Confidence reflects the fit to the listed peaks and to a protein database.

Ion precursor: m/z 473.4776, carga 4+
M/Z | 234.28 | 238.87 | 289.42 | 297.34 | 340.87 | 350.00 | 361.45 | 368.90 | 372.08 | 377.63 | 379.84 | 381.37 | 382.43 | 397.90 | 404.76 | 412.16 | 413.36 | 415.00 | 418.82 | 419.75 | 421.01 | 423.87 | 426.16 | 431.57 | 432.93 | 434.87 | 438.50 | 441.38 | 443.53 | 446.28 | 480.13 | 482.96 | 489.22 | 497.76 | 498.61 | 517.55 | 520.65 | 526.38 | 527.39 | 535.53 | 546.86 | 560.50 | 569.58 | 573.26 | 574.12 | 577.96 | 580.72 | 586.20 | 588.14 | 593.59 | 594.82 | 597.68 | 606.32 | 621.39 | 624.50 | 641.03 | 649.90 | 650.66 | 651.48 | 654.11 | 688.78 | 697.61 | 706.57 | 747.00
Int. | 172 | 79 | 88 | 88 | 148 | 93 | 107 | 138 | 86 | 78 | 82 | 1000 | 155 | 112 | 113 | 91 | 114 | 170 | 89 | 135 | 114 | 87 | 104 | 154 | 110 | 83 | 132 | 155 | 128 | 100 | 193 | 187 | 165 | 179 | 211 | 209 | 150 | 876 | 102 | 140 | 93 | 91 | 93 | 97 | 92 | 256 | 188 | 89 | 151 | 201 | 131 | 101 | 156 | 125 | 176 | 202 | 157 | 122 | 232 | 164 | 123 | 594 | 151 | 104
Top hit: GK[Carbamidomethyl]EYDSC[Carbamidomethyl]IKEGSVFSK
P(correct): 45%
Other possibilities: GKE[Carbamidomethyl]YDSC[Carbamidomethyl]IKEGSVFSK, probability 15%; GKEYDSC[Carbamidomethyl]IK[Carbamidomethyl]EGSVFSK, probability 5%; GKEYD[Carbamidomethyl]SC[Carbamidomethyl]IKEGSVFSK, probability 5%
The peaks do not settle the modification site.
Explained peaks (first sequence): y2 +SK at 234.28; y3 +F at 381.37; y6 +GSV at 624.50; y7^2 +E at 377.63; y8^2 +K at 441.38; y10^2 +C[Carbamidomethyl]I at 577.96; y11^2 +S at 621.39; b12^2 at 706.57; b12-18^2 at 697.61; y3 M+1 at 382.43

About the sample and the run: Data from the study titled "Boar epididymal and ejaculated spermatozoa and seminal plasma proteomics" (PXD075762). Origin (species): Sus scrofa domesticus. Sample conditions: strain: Pietrain; material: ejaculated spermatozoa; health: mature fertile; fraction: gel band 18; extract: SDS extraction, SDS-PAGE in-gel tryptic digest. Enzyme used for proteolysis: trypsin. The peptide ions were fragmented by CID; the mass spectrometer was LTQ Orbitrap Velos. MS2 resolution: low (0.5 m/z tolerance).